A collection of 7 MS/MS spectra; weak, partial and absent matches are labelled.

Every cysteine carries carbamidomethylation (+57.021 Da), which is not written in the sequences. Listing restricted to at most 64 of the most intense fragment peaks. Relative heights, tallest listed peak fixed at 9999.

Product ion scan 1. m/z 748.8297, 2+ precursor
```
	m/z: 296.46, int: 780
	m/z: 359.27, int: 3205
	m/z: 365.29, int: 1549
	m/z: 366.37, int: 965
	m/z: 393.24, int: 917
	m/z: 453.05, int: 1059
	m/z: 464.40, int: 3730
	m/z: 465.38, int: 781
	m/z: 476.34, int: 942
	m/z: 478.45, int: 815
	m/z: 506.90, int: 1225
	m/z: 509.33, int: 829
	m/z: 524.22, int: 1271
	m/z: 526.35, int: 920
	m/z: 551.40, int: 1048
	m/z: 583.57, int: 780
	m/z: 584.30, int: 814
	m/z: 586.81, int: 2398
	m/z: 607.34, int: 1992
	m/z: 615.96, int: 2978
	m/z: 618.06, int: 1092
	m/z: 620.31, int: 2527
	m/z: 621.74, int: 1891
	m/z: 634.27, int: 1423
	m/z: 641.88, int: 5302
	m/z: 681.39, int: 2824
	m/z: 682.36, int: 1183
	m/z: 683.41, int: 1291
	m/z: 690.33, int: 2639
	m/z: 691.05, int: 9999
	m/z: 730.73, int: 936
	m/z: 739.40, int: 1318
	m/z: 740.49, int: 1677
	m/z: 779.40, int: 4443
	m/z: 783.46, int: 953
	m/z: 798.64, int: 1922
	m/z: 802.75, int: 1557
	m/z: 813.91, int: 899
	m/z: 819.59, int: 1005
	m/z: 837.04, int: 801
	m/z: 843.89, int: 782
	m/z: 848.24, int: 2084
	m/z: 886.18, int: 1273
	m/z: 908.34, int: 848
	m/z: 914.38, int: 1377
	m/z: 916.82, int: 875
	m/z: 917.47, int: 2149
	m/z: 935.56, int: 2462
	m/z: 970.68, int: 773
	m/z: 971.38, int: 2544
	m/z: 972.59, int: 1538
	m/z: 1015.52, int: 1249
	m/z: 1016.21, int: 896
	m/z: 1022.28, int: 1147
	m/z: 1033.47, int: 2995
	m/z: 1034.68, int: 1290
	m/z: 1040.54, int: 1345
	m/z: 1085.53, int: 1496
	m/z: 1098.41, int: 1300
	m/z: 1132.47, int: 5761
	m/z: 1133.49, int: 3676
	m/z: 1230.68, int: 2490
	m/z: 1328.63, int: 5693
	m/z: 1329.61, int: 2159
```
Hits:
1. APPVVSS(ph)PVGS(ph)PSR - high
Modified residues: phosphorylation on S7 and phosphorylation on S11
Precursor neutral mass: 1495.645 Da
Stretches of unproven order: A1-P2, P3-V4, P12-R14
Assigned peaks: 359.27 -> y3, 526.35 -> y4, 682.36 -> y6, 779.40 -> y7, 1033.47 -> y9, 1132.47 -> y10, 1328.63 -> y12, 365.29 -> b4, 464.40 -> b5, 551.40 -> b6, 914.38 -> b9, 971.38 -> b10, 584.30 -> y6-H3PO4, 681.39 -> y7-H3PO4, 1230.68 -> y12-H3PO4, 620.31 -> b7-H3PO4, 1040.54 -> b11-H3PO4, 690.33 -> a7, 465.38 -> b5 isotope, 1133.49 -> y10 isotope, 1329.61 -> y12 isotope

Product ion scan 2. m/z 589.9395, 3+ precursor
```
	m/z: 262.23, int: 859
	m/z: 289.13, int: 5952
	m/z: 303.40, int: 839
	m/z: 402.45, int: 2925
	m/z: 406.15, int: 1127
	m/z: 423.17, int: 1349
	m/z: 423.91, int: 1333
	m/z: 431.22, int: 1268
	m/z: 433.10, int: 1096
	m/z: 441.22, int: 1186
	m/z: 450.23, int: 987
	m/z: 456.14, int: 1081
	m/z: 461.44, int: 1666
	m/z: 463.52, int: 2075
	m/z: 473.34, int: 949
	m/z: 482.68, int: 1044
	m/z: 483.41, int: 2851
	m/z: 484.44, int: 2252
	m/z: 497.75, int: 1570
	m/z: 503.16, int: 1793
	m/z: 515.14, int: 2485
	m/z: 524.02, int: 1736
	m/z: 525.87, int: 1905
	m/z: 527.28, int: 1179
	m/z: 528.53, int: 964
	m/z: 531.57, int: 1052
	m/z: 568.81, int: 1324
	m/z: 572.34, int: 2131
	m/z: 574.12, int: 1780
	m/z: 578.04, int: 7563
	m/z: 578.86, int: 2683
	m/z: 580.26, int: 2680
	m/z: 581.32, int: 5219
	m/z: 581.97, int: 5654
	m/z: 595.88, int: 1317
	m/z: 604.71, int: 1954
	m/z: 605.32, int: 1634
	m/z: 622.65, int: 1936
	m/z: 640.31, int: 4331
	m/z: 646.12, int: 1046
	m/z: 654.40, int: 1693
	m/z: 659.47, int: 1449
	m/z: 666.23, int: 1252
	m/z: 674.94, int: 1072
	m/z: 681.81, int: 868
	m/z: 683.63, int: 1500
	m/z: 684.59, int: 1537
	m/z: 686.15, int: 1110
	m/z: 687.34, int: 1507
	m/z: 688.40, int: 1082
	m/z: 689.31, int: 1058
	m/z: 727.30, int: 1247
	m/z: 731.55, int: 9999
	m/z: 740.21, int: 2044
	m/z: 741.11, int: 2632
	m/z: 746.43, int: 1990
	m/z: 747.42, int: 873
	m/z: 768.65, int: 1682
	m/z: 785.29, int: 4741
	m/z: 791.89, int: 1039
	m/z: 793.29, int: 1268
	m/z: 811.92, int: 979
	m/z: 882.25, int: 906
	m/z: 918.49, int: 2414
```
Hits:
1. YPSASGAAPPS(ph)AAASLGGR - very low
2. YPSAS(ph)GAAPPSAAASLGGR - very low
3. YPS(ph)ASGAAPPSAAASLGGR - very low
4. YPSASGAAPPSAAAS(ph)LGGR - very low
These differ only in where the modification sits.
Precursor neutral mass: 1766.797 Da
Assigned peaks under the best match: 289.13 -> y3, 450.23 -> b10^2, 604.71 -> b13^2, 640.31 -> b14^2, 687.34 -> b8-H2O, 731.55 -> b16-H2O^2

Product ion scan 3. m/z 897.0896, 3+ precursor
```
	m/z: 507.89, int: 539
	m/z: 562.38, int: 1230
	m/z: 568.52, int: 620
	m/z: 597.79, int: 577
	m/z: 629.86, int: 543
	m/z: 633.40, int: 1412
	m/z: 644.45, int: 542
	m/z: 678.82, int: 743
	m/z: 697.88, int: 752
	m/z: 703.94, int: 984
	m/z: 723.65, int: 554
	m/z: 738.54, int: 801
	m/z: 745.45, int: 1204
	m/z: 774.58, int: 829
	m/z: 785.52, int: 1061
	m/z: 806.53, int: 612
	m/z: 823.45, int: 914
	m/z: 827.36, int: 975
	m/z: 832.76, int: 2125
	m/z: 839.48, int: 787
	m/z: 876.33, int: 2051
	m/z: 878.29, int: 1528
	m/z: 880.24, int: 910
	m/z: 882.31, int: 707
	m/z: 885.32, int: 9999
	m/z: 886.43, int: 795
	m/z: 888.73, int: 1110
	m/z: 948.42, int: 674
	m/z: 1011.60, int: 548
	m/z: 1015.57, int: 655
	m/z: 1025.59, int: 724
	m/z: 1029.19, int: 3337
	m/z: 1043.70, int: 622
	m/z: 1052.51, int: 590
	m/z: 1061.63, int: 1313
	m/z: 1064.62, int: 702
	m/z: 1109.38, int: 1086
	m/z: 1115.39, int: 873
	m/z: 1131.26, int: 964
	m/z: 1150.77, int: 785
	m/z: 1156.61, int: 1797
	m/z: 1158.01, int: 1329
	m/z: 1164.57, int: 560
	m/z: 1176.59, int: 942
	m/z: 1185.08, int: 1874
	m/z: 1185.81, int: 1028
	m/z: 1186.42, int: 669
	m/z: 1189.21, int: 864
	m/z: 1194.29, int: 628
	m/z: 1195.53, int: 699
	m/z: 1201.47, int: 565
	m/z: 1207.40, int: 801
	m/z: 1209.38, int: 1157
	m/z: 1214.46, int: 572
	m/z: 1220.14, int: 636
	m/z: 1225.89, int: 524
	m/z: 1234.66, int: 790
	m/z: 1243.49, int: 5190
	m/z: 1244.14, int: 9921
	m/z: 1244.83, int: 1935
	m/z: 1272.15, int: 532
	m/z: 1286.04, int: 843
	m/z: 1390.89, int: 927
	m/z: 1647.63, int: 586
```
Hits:
1. SESALSSASGATAAAAGSS(ph)IDLAATTGVGK - low
2. SESALSSASGATAAAAGS(ph)SIDLAATTGVGK - very low
These differ only in where the modification sits.
Precursor neutral mass: 2688.247 Da
Assigned peaks under the best match: 562.38 -> y6, 633.40 -> y7, 678.82 -> y14^2, 785.52 -> y17^2, 1158.01 -> y26^2, 948.42 -> b11, 1390.89 -> b17, 1029.19 -> b23^2, 1064.62 -> b24^2, 1115.39 -> b25^2, 1243.49 -> b28^2, 1272.15 -> b29^2, 1195.53 -> y12-NH3, 629.86 -> y14-H3PO4^2, 1052.51 -> y25-H3PO4^2, 1109.38 -> y26-H3PO4^2, 644.45 -> b7-H2O, 1015.57 -> b24-H3PO4^2, 1156.61 -> b26-H2O^2

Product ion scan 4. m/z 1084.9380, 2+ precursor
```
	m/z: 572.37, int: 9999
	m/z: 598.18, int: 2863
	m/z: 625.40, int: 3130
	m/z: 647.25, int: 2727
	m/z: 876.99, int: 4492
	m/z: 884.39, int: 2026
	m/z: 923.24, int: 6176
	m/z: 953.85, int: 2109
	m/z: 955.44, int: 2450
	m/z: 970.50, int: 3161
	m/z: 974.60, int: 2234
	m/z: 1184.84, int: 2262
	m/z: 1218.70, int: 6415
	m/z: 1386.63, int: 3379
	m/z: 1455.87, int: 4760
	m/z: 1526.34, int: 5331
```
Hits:
1. EDATGAAS(ph)PAPM(ox)DTDAPGDGVK - high
Modified residues: phosphorylation on S8 and oxidation on M12
Precursor neutral mass: 2167.861 Da
Stretches of unproven order: E1-T4, G5-S8, P9-A10, P11-M12, D13-D15, P17-K22
Assigned peaks: 572.37 -> y6, 974.60 -> y10, 1218.70 -> y12, 1386.63 -> y14, 876.99 -> y18^2, 1526.34 -> b15, 625.40 -> y7-H2O, 1455.87 -> y15-H3PO4, 953.85 -> y20-H2O^2, 598.18 -> b7-H2O

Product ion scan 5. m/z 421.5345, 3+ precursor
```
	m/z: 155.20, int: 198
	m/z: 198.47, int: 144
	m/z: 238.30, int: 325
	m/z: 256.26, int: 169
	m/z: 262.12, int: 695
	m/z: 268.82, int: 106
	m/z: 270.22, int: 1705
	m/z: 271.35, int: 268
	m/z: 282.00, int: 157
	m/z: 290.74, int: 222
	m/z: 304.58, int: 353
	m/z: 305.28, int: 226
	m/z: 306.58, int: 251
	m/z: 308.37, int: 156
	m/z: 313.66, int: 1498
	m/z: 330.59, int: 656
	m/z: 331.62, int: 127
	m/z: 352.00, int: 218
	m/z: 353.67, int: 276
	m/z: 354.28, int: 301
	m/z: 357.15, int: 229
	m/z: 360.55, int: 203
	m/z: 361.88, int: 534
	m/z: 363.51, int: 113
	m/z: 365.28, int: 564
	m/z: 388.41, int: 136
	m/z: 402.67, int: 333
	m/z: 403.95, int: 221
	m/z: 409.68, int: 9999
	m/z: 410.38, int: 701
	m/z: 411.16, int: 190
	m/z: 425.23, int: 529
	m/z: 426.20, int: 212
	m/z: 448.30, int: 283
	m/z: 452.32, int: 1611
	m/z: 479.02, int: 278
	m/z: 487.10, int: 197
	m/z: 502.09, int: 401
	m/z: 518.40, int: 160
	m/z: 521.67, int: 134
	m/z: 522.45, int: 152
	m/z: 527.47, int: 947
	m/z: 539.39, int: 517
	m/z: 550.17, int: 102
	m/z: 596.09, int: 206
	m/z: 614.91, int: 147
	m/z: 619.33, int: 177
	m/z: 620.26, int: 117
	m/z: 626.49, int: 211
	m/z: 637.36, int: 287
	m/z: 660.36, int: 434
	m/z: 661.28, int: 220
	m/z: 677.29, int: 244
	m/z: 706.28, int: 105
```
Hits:
1. RLS(ph)ISSNYSR - moderate
2. RLSISS(ph)NYSR - very low
These differ only in where the modification sits.
Precursor neutral mass: 1261.582 Da
Assigned peaks under the best match: 262.12 -> y2, 425.23 -> y3, 357.15 -> y6^2, 637.36 -> b5, 448.30 -> y8-H3PO4^2, 313.66 -> y5^2 or b6-H3PO4^2, 452.32 -> b4-H3PO4 or b8-H3PO4^2, 426.20 -> y3 isotope

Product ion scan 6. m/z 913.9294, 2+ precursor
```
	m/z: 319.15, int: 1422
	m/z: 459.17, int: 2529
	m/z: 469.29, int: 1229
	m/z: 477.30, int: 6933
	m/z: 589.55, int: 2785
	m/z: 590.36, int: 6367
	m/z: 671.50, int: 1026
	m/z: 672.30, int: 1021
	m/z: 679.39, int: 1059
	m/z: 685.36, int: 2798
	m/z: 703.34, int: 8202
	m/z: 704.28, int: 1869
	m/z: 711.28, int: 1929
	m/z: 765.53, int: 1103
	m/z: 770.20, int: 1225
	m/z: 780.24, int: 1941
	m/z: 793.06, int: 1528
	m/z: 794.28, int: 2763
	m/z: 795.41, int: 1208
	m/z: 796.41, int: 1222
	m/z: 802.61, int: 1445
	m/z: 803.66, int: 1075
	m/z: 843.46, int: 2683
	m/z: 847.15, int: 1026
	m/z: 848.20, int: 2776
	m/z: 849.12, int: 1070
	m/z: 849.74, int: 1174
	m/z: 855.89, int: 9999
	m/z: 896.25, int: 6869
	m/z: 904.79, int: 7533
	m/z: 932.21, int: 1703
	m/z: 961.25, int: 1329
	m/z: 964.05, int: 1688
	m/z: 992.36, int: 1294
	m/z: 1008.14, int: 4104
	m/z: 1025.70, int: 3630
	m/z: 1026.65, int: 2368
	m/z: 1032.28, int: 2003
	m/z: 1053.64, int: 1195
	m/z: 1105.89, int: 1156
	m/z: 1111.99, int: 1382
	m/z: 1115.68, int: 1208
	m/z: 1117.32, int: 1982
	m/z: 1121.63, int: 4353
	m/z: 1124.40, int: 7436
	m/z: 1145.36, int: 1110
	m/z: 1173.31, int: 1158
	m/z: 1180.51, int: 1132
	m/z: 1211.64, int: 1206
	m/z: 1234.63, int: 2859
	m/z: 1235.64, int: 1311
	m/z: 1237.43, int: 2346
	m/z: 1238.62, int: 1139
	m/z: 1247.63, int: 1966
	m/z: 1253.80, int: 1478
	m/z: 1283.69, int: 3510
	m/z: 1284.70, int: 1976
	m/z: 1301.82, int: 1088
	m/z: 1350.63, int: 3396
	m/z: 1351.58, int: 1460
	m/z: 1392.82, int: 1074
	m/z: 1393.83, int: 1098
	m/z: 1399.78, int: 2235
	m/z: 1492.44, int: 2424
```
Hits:
1. ALDGASS(ph)LDDVLLGTGSR - low
2. ALDGAS(ph)SLDDVLLGTGSR - low
These differ only in where the modification sits.
Precursor neutral mass: 1825.844 Da
Assigned peaks under the best match: 319.15 -> y3, 477.30 -> y5, 590.36 -> y6, 703.34 -> y7, 802.61 -> y8, 1399.78 -> y13, 1124.40 -> b11, 1237.43 -> b12, 1350.63 -> b13, 685.36 -> y7-H2O, 1301.82 -> y13-H3PO4, 459.17 -> y5-H2O or y9^2, 904.79 -> precursor-H2O^2, 704.28 -> y7 isotope, 1238.62 -> b12 isotope, 1351.58 -> b13 isotope

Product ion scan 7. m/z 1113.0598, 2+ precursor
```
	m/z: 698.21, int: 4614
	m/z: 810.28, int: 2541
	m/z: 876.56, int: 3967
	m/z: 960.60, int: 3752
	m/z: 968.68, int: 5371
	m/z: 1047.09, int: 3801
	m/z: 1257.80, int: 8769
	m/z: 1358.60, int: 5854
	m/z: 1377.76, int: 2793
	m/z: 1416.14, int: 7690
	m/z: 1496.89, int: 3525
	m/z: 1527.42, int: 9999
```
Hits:
1. (pyro)-QLAFS(ph)TVGTPDYIAPEVLLK - low
2. (pyro)-QLAFSTVGT(ph)PDYIAPEVLLK - very low
3. (pyro)-QLAFST(ph)VGTPDYIAPEVLLK - very low
These differ only in where the modification sits.
Precursor neutral mass: 2224.105 Da
Assigned peaks under the best match: 698.21 -> y6, 1257.80 -> y11, 1358.60 -> y12, 810.28 -> b7, 1527.42 -> b14

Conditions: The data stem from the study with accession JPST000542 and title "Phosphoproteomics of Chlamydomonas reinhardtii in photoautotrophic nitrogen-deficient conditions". Protease: trypsin. Measurements were performed with LTQ Orbitrap as the instrument. Fragment tolerance: 0.5 m/z.